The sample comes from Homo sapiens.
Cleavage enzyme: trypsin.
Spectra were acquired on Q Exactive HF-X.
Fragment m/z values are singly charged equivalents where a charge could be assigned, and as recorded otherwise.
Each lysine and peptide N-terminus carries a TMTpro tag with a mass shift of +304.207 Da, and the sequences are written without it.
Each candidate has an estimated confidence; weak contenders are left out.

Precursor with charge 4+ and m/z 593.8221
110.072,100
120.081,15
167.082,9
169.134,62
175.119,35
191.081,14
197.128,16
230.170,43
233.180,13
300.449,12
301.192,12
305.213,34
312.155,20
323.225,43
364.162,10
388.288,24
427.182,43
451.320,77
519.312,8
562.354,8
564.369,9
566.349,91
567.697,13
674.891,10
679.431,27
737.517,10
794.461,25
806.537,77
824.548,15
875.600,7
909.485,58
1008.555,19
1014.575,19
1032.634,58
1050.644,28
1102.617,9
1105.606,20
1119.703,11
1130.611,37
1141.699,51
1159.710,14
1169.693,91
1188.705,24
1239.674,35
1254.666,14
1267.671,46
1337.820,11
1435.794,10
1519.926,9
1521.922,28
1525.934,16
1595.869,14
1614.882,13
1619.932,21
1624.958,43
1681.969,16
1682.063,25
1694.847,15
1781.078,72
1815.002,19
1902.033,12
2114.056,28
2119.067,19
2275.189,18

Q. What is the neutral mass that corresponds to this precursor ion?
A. With 1.00728 as the proton mass, (m/z − 1.00728) × 4 = 2371.259 Da.

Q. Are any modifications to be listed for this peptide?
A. Yes. What should be reported: phosphorylation on S2.

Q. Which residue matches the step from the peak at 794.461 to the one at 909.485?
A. A residue mass of 115.027, that of aspartate (D), matches the observed gap of 115.024.

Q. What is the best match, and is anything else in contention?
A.
1) KS[Phospho]PEHPVDDIDK (confident, 99%)

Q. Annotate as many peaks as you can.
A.
110.072  Imm-H
169.134  int. PV-CO
197.128  int. PV
305.213  intact tag
312.155  int. PVD
364.162  int. PEH
427.182  int. PVDD
451.320  y1+
566.349  y2+
679.431  y3+
737.517  b1+
794.461  y4+
806.537  b2-H3PO4+
909.485  y5+
1008.555  y6+
1032.634  b4-H3PO4+
1102.617  a4+
1105.606  y7+
1130.611  b4+
1169.693  b5-H3PO4+
1239.674  a5+
1267.671  b5+
1595.869  b9-H3PO4+

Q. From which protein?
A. Bridge-like lipid transfer protein family member 2 (BLTP2, Q14667), residues 2093 to 2104.

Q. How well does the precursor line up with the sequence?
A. Computed m/z 593.8224, giving -0.6 ppm error.